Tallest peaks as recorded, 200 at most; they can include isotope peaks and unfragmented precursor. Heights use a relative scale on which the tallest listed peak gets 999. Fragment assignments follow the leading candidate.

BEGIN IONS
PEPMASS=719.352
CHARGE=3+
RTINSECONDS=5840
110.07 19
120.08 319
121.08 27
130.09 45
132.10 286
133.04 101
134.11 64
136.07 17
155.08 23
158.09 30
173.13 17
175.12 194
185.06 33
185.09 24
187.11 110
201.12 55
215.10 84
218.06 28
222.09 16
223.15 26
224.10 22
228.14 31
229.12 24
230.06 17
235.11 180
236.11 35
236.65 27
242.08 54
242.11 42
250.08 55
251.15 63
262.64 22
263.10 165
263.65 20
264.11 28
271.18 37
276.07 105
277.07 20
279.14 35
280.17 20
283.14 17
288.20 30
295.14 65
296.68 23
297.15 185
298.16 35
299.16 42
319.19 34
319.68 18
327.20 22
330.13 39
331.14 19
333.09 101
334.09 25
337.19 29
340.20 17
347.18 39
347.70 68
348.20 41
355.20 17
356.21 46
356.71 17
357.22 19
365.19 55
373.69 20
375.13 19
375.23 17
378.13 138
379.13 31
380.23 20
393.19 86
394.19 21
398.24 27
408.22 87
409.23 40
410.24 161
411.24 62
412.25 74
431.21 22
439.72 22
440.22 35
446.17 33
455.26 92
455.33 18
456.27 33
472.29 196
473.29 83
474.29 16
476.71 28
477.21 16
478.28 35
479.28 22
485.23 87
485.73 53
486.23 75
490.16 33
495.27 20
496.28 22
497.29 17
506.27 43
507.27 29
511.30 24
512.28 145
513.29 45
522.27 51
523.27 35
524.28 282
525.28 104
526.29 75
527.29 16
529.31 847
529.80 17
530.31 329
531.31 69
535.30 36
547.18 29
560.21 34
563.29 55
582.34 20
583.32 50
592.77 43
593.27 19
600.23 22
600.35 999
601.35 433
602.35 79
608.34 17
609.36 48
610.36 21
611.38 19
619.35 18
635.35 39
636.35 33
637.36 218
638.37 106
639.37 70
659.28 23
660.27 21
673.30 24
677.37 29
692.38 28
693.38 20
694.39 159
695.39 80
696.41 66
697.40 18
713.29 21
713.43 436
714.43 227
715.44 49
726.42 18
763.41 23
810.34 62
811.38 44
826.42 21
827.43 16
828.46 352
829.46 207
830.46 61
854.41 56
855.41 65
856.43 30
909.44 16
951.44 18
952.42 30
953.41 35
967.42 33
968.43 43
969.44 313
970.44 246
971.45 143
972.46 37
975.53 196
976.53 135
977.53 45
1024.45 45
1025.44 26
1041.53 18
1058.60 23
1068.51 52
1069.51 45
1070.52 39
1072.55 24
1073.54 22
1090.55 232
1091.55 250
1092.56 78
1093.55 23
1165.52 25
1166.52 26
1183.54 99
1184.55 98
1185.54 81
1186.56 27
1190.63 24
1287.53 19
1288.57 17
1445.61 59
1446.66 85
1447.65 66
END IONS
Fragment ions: 175.12: y1 +R, 288.20: y2 +I, 375.23: y3 +S, 472.29: y4 +P, 236.65: y4²⁺, 529.31: y5 +G, 600.35: y6 +A, 713.43: y7 +I, 828.46: y8 +D, 975.53: y9 +F, 1090.55: y10 +D, 295.14: b2 +(+28.03)-EH, 408.22: b3 +I, 522.27: b4 +N, 635.35: b5 +L, 692.38: b6 +G, 158.09: y1-NH3, 271.18: y2-NH3, 455.26: y4-NH3, 228.14: y4-NH3²⁺, 511.30: y5-H2O, 512.28: y5-NH3, 582.34: y6-H2O, 583.32: y6-NH3, 696.41: y7-NH3, 1446.66: y13-H2O, 130.09: a1, 380.23: a3, 155.08: internal GP, 173.13: internal SI-CO, 185.09: internal PS, 187.11: internal DV-CO, 201.12: internal SI, 215.10: internal DV, 218.06: internal GC(+57.02), 223.15: internal HI-CO, 224.10: internal GPS-H2O, 229.12: internal DI, 235.11: internal DF-CO, 242.11: internal GPS, 251.15: internal HI, 263.10: internal DF, 276.07: internal C(+57.02)D, 330.13: internal DVD, 333.09: internal GC(+57.02)D, 355.20: internal GPSI, 365.19: internal HIN, 375.13: internal C(+57.02)DV, 378.13: internal DFD, 398.24: internal INLG, 446.17: internal LGC(+57.02)D, 478.28: internal HINL, 490.16: internal C(+57.02)DVD, 110.07: immonium H, 120.08: immonium F, 133.04: immonium C(cam), 121.08: immonium F+i, 236.11: internal DF-CO+i, 264.11: internal DF+i, 277.07: internal C(+57.02)D+i, 334.09: internal GC(+57.02)D+i, 379.13: internal DFD+i, 409.23: b3+i, 456.27: y4-NH3+i, 473.29: y4+i, 474.29: y4+2i, 479.28: internal HINL+i, 513.29: y5-NH3+i, 523.27: b4+i, 530.31: y5+i, 601.35: y6+i, 602.35: y6+2i, 693.38: b6+i, 714.43: y7+i, 715.44: y7+2i, 829.46: y8+i, 830.46: y8+2i, 976.53: y9+i, 977.53: y9+2i, 1091.55: y10+i, 1092.56: y10+2i, 1093.55: y10+3i
Possible peptides:
1. (+28.03)-EHINLGC(+57.02)DVDFDIAGPSIR - 90%
Mods: dimethylation on the N-terminus and carbamidomethylation on C7 | Calculated monoisotopic mass: 2155.0368 Da | Explained intensity: 59% | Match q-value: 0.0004 | Organism: Mus musculus

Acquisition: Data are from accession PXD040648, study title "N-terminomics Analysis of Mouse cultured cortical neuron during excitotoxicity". Sample from Mus musculus. Conditions of this sample: strain: C57BL/6; material: primary cortical neurons (embryonic, 7 days in vitro); medium: neurobasal medium with B27; extract: N-terminal peptide enrichment (TAILS); fraction: fraction 2. Digestion enzyme: trypsin. Acquired on LTQ Orbitrap with HCD.